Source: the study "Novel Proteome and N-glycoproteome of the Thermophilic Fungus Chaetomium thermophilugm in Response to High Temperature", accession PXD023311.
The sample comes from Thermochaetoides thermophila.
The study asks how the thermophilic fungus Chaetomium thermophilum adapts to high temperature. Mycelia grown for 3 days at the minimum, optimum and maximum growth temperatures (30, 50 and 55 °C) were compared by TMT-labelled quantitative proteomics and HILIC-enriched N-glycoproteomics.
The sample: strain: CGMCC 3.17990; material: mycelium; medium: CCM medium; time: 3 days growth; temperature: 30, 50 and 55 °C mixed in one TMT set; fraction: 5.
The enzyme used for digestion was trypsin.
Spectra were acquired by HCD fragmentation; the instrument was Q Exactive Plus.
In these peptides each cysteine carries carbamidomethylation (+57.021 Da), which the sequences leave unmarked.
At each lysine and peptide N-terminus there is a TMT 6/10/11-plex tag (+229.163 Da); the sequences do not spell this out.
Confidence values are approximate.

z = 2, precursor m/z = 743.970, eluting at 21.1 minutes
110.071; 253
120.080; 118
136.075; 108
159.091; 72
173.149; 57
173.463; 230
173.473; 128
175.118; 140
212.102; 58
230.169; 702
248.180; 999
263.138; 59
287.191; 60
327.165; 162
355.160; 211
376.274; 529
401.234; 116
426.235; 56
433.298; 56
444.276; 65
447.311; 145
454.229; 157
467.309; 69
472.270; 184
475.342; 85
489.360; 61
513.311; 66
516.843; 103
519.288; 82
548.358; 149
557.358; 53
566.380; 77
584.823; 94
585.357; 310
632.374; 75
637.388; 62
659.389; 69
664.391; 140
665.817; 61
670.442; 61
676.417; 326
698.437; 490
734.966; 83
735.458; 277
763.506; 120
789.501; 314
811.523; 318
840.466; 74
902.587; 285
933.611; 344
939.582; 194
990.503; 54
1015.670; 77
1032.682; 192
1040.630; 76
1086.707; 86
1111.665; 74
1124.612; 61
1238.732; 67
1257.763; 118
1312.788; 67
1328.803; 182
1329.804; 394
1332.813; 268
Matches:
- GNALLIQTAK: 99%
Mods: only the fixed ones
Elemental formula: C61[13C]8H121N15[15N]2O18
Theoretical neutral mass: 1485.9285 Da
Protein match: Mitochondrial thiamine pyrophosphate carrier 1 (CTHT_0005150, G0RY25)
Protein positions: 485-494
Taxon: Chaetomium thermophilum
Precursor neutral mass: 1485.925 Da
Order not fixed by the main ion series: none
Peak labels: y1 376.27; y2 447.31; y3 548.36; y4 676.42; y5 789.50; y6 902.59; y7 1015.67; y8 1086.71; b1 287.19; b2 401.23; b3 472.27; b4 585.36; b5 698.44; b6 811.52; b7 939.58; b8 1040.63; b9 1111.67; y4-NH3 659.39; a3 444.28; a4 557.36; a5 670.44; p-H2O^2 734.97; p-NH3^2 735.46; intact tag 230.17